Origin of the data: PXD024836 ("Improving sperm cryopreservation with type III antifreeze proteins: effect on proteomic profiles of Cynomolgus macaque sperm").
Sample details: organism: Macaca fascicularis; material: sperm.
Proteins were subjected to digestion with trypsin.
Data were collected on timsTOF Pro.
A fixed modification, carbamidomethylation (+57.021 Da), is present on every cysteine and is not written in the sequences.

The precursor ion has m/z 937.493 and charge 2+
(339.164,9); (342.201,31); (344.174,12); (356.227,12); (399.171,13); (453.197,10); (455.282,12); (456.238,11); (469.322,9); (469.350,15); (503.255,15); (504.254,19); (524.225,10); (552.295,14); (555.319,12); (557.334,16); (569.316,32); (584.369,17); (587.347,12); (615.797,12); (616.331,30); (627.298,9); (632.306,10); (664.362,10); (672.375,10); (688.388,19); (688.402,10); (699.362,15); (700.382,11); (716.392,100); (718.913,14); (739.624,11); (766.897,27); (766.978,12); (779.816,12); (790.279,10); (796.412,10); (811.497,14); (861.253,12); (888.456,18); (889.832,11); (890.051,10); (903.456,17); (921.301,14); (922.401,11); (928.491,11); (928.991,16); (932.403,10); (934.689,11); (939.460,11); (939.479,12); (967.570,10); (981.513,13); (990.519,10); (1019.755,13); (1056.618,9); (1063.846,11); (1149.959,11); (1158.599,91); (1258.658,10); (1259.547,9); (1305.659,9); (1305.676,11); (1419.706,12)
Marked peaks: 342.201: b3, 455.282: b4, 503.255: y5, 552.295: b5-NH3, 569.316: b5, 616.331: y6, 688.402: a6, 699.362: b6-NH3, 716.392: b6, 766.897: y15^2+, 796.412: b7-NH3, 928.491: parent-H2O^2+, 928.991: parent-NH3^2+, 990.519: y10, 1158.599: y12, 1258.658: b12, 1305.676: y13, 1419.706: y14
Ranked matches:
1) VLELNFPASSSLIGSPSR, high
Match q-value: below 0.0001